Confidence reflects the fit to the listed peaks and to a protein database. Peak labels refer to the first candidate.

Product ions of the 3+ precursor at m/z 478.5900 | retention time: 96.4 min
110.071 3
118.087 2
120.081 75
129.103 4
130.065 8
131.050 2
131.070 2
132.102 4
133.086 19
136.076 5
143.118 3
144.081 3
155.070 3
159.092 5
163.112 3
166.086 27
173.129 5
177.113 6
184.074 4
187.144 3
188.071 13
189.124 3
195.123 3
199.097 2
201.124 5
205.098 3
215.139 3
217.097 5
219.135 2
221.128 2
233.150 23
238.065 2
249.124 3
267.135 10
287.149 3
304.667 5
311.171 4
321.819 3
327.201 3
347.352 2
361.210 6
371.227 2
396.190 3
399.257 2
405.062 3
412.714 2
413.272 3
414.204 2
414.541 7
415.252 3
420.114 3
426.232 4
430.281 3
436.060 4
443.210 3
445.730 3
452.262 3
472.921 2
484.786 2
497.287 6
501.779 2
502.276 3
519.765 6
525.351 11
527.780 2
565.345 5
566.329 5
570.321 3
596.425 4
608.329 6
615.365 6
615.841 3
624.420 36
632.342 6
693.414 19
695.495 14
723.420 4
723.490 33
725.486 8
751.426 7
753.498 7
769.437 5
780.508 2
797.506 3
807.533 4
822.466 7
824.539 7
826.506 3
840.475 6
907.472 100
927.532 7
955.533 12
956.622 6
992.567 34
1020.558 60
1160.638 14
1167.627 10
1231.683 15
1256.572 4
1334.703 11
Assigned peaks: y1 +F 166.086, y2 +T 267.135, y3 +F 414.204, b2 +IS 201.124, b5 +RHN 608.329, b5++ 304.667, b6++ +I 361.210, b8 +EG 907.472, b9 +I 1020.558, b10 +F 1167.627, y2-H2O 249.124, y3-H2O 396.190, b8-NH3++ 445.730, b9-H2O++ 501.779, b9-NH3++ 502.276, a2 173.129, a9 992.567, immonium H 110.071, immonium F 120.081
Interpretation: ISRHNIEGIFTF (99%)
Calculated mass: 1432.7463 Da | Error: +1.3 ppm | Explained intensity: 43% | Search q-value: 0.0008

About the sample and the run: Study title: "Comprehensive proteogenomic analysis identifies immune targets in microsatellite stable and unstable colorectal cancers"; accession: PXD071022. Sampled organism(s): Homo sapiens. HLA class I immunopeptidomics of primary colorectal tumours was combined with matched RNA-seq. The aim was to find tumour-associated and aberrantly expressed tumour-specific antigens, and to test whether microsatellite-stable tumours are antigen poor compared with microsatellite-unstable ones. Each tumour gave one immunoprecipitation, injected twice. The sample: material: primary tumor tissue (colon); clinical group: colorectal adenocarcinoma; extract: HLA class I peptides (W6/32 immunoprecipitation). Digestion enzyme: none used. Instrument: Orbitrap Ascend.